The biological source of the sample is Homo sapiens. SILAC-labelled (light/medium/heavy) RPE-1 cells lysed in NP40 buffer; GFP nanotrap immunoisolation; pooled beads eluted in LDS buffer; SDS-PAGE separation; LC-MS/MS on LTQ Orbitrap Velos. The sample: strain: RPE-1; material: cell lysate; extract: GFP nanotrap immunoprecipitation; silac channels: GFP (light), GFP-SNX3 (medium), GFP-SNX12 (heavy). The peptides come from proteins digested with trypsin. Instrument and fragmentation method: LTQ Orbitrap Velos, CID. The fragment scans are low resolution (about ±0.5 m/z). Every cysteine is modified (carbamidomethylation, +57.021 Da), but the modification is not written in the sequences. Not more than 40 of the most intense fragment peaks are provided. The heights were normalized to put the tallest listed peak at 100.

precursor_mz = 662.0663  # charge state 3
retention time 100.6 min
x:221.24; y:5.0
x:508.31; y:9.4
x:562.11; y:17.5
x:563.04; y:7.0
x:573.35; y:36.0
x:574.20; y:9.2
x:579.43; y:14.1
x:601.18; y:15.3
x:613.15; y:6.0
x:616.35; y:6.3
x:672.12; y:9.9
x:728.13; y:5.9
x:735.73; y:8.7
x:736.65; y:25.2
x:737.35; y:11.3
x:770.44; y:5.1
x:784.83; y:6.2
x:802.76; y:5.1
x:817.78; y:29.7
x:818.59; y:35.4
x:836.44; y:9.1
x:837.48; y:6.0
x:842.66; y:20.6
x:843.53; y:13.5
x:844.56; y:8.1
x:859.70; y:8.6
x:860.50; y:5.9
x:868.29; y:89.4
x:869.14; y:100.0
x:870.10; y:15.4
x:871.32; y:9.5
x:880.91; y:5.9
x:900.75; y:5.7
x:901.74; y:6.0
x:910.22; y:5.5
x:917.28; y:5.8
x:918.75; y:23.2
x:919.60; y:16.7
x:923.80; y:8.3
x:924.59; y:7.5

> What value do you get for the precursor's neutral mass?
The neutral mass is 1983.177 Da, from (m/z − 1.00728) × 3.

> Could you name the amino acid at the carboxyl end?
Lysine (K).

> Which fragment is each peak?
- y4, 508.31
- y7, 836.44
- y11++, 672.12
- y12++, 736.65
- y14++, 868.29
- y14+++, 579.43
- y15+++, 613.15
- y14-H2O++, 859.70
- y15-H2O++, 910.22
- b6-H2O, 737.35
- b10-H2O++, 616.35
- a2, 221.24
- y7 isotope, 837.48

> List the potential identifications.
#1 FTTYEIR(+6)VK(+4)TNLPIFK(+4) (0.99)

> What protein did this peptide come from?
Sorting nexin-3 (SNX3, O60493), residues 46 to 61.

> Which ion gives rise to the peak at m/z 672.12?
It is y11++ at m/z 672.12: the last 11 residues (IRVKTNLPIFK), charge 2+.